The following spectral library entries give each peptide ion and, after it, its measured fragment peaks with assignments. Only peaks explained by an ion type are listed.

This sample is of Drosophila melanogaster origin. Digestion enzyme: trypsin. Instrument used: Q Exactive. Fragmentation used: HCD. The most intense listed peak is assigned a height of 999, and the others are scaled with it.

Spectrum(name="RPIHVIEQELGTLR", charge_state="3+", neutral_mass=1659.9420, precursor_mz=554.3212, ions=[
    (101.071,320,"imm. Q"),
    (102.055,534,"imm. E"),
    (110.072,999,"imm. H"),
    (158.092,237,"y1-NH3"),
    (175.119,998,"y1"),
    (252.656,517,"b4(2+)"),
    (302.191,296,"b5(2+)"),
    (446.272,429,"y4"),
    (504.304,861,"b4"),
    (559.356,330,"y5"),
    (603.372,427,"b5"),
    (816.463,254,"y7"),
    (945.498,361,"y8")
])
Estimated probability: 99%

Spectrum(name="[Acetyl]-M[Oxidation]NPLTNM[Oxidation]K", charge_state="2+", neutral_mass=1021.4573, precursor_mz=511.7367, ions=[
    (129.102,576,"y1-H2O"),
    (130.086,183,"y1-NH3"),
    (147.113,328,"y1"),
    (162.058,128,"a1"),
    (190.053,999,"b1"),
    (294.148,102,"y2"),
    (360.192,159,"y6(2+)"),
    (408.187,104,"y3"),
    (445.241,154,"y4-CH4SO"),
    (509.238,198,"y4"),
    (655.378,239,"y6-CH4SO"),
    (719.376,207,"y6"),
    (769.421,140,"y7-CH4SO")
])
Estimated probability: 99%

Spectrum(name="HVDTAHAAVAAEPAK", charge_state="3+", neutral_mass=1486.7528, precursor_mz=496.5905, ions=[
    (102.055,60,"imm. E"),
    (110.072,999,"imm. H"),
    (129.102,218,"y1-H2O"),
    (130.086,138,"y1-NH3"),
    (141.102,58,"int PA-CO"),
    (143.081,41,"int AA"),
    (147.113,212,"y1"),
    (169.097,66,"int PA"),
    (209.139,156,"a2"),
    (218.150,97,"y2"),
    (237.134,116,"b2"),
    (242.150,39,"int AAV"),
    (297.192,32,"y3-H2O"),
    (313.188,31,"int AAVA"),
    (315.202,472,"y3"),
    (331.156,452,"b6(2+)"),
    (366.674,387,"b7(2+)"),
    (402.193,364,"b8(2+)"),
    (425.177,29,"int DTAH"),
    (426.233,59,"y4-H2O"),
    (451.727,173,"b9(2+)"),
    (487.246,184,"b10(2+)"),
    (506.235,103,"b5-H2O"),
    (515.282,45,"y5"),
    (522.764,75,"b11(2+)"),
    (524.246,262,"b5"),
    (586.319,110,"y6"),
    (685.387,85,"y7"),
    (756.424,100,"y8"),
    (803.379,29,"b8"),
    (827.462,82,"y9")
])
Estimated probability: 99%

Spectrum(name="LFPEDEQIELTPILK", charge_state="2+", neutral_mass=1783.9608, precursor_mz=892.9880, ions=[
    (101.071,106,"imm. Q"),
    (120.081,999,"imm. F"),
    (129.102,329,"y1-H2O"),
    (130.086,136,"y1-NH3"),
    (147.113,299,"y1"),
    (183.149,120,"int PI-CO"),
    (199.108,344,"int TP"),
    (211.144,148,"int PI"),
    (227.102,340,"int PE"),
    (233.165,403,"a2"),
    (260.197,279,"y2"),
    (261.160,106,"b2"),
    (342.130,413,"int PED"),
    (470.334,679,"y4"),
    (471.171,218,"int PEDE"),
    (571.382,180,"y5"),
    (599.229,281,"int PEDEQ"),
    (684.463,119,"y6"),
    (712.310,149,"int PEDEQI"),
    (762.910,352,"y13(2+)"),
    (813.506,333,"y7"),
    (926.596,208,"y8"),
    (1298.719,170,"y11"),
    (1524.806,133,"y13")
])
Estimated probability: 99%

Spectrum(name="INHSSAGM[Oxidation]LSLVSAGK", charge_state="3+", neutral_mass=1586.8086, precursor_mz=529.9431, ions=[
    (110.072,536,"imm. H"),
    (129.102,999,"y1-H2O"),
    (130.086,240,"y1-NH3"),
    (147.113,466,"y1"),
    (204.134,338,"y2"),
    (275.171,216,"y3"),
    (362.205,508,"y4"),
    (461.276,305,"y5"),
    (574.356,244,"y6"),
    (661.390,332,"y7"),
    (667.316,336,"b7"),
    (814.350,211,"b8")
])
Estimated probability: 99%